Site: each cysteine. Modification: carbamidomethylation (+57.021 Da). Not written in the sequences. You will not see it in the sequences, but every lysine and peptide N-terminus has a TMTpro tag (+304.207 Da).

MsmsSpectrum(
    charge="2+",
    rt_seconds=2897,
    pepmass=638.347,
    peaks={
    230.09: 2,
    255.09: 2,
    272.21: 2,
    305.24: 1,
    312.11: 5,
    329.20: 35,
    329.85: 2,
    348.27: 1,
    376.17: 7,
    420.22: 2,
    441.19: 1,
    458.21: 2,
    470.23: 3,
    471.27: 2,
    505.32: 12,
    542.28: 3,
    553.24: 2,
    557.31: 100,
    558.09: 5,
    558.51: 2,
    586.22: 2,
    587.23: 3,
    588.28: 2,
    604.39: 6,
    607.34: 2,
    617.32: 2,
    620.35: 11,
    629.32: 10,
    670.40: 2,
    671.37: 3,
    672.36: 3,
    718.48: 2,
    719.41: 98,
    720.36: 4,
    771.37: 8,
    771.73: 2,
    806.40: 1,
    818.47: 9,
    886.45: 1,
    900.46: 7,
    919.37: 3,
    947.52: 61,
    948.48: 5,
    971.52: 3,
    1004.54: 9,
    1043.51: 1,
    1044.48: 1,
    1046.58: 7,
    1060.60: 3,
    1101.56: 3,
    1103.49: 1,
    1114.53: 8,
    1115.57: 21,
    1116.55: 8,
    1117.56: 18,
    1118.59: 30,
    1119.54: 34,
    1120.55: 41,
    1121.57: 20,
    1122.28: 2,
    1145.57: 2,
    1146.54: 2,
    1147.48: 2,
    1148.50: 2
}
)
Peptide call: AEVDVEGPR
Probability correct: 99%
Elemental formula: C48[13C]7H91N13[15N]2O19; Monoisotopic mass: 1274.6791 Da; Taxon: Streptomyces formicae; Neutral mass: 1274.679 Da; Order not fixed by the main ion series: none
Labelled peaks:
255.09 y2-NH3
272.21 y2
312.11 y3-NH3
329.20 y3
348.27 a1
376.17 b1
458.21 y4
505.32 b2
557.31 y5
604.39 b3
629.32 prec-H2O 2+
719.41 b4
720.36 b4 isotope
771.37 y7
818.47 b5
900.46 y8
947.52 b6
948.48 b6 isotope
1004.54 b7
1101.56 b8

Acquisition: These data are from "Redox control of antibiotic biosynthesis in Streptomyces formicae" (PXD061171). Taxonomy: Streptomyces formicae. Digestion enzyme: trypsin. Data were collected with CID fragmentation on Orbitrap Eclipse. The fragment scans are low resolution (about ±0.5 m/z).